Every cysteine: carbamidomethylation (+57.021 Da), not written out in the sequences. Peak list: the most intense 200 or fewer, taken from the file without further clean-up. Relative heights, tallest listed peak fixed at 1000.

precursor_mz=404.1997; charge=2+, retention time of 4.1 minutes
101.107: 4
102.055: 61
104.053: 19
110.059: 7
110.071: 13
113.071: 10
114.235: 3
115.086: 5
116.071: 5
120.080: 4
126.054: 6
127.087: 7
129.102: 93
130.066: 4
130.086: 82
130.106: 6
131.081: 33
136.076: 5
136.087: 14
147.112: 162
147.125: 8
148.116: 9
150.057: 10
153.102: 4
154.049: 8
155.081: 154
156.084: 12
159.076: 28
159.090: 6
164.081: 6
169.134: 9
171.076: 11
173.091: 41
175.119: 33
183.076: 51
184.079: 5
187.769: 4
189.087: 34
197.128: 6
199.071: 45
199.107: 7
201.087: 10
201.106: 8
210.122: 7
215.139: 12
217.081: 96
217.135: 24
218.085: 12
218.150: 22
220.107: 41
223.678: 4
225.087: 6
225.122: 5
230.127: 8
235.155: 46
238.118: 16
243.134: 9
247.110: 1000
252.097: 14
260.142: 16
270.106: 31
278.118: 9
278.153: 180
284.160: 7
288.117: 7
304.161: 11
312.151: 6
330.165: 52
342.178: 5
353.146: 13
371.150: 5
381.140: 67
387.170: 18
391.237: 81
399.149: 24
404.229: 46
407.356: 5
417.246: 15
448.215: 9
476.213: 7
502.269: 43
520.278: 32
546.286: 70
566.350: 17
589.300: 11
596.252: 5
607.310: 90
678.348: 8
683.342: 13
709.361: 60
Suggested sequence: EASEIMK (near certain)
Error: +0.5 ppm
Explained intensity: 34%
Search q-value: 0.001
Peak labels:
147.112	y1+ +K
278.153	y2+ +M
391.237	y3+ +I
520.278	y4+ +E
607.310	y5+ +S
304.161	y5++
678.348	y6+ +A
201.087	b2+ +EA
288.117	b3+ +S
129.102	y1-H2O+
130.086	y1-NH3+
260.142	y2-H2O+
502.269	y4-H2O+
589.300	y5-H2O+
183.076	b2-H2O+
270.106	b3-H2O+
399.149	b4-H2O+
102.055	a1+
173.091	a2+
330.165	SEI internal
101.107	K immonium
104.053	M immonium
130.106	y1-H2O+ isotope
148.116	y1+ isotope
184.079	b2-H2O+ isotope

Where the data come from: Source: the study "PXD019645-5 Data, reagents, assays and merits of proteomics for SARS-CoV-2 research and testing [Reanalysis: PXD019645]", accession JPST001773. Protease used: trypsin. Instrument of acquisition: Orbitrap Fusion Lumos.